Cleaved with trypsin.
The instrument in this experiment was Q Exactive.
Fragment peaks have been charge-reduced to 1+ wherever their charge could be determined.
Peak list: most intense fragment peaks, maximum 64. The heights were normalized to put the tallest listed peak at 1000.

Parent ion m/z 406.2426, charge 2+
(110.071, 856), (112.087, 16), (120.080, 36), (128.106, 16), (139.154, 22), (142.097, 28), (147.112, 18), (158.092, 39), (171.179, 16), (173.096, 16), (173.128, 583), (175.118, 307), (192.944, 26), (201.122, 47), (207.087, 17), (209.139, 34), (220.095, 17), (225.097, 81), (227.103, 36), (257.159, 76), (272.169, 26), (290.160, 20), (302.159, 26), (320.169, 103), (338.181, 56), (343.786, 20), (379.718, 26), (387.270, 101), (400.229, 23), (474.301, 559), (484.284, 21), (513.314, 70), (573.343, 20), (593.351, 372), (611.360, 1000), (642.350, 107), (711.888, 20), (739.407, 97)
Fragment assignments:
ion	m/z
H immonium	110.071
R-17 immonium	112.087
y1-17	158.092
a2	173.128
y1	175.118
b2	201.122
internal HS-18	207.087
internal HS	225.097
y2-17	257.159
b3-18	320.169
b3	338.181
y3	387.270
y4	474.301
y5-18	593.351
y5	611.360
Possible peptides:
  SLHSIVR: 0.80
Observed mass: 810.471 Da